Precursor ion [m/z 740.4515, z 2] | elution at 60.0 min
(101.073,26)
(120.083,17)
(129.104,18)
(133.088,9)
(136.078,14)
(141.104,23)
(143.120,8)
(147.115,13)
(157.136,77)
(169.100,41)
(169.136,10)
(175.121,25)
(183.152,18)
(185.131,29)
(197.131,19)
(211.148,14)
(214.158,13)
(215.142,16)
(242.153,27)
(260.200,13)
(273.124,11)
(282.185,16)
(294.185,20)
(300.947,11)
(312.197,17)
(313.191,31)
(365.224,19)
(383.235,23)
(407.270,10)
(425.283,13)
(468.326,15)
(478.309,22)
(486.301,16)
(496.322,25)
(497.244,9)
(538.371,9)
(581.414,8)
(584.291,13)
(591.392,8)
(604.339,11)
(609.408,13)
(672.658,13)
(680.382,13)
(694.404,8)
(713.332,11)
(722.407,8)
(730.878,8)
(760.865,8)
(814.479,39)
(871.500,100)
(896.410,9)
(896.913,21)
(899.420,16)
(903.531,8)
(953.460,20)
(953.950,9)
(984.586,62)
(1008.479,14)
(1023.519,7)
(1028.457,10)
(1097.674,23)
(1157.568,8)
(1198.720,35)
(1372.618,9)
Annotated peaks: 147.12 y1 +K; 260.20 y2 +I; 604.34 y5 +TNE; 814.48 y7 +PL; 871.50 y8 +G; 984.59 y9 +L; 1097.67 y10 +L; 1198.72 y11 +T; 169.10 b2 +AP; 282.19 b3 +I; 383.24 b4 +T; 496.32 b5 +L; 609.41 b6 +L; 129.10 y1-H2O; 365.22 b4-H2O; 478.31 b5-H2O; 591.39 b6-H2O; 141.10 a2; 468.33 a5; 581.41 a6; 183.15 int. PI-CO; 197.13 int. IT-H2O; 211.15 int. PI; 215.14 int. IT; 294.19 int. PIT-H2O; 312.20 int. PIT; 425.28 int. PITL; 538.37 int. PITLL
Possible sequences:
- APITLLGPLTNEIK (near certain, 99%)
Formula: C68H118N16O20
Calculated monoisotopic mass: 1478.8708 Da
Precursor mass error: +11.9 ppm
Bonds covered: 9 of 13
From protein: Anion ABC transporter (Permease)-Major facilitator superfamily MFS_1 transporter (BTBSAS_10108, A0A1D2KVI3)
Location: 27-40
Measured neutral mass: 1478.888 Da
Residues the ladder does not order: A1-P2, P8-L9, T10-E12
Likely interfering peptide: AIQLSNAFTDKEWEFFDR/3 at m/z 739.70, with 175.12 y1; 185.13 b2; 313.19 b3; 584.29 y4; 713.33 y5; 899.42 y6; 1028.46 y7

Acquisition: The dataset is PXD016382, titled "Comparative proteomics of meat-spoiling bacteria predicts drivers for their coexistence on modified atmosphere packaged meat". Sample details: material: bacterial cells; medium: meat simulation medium; time: exponential growth phase. The protein sample was treated with trypsin for digestion. For these measurements the instrument was Q Exactive HF-X and fragmentation was done by HCD.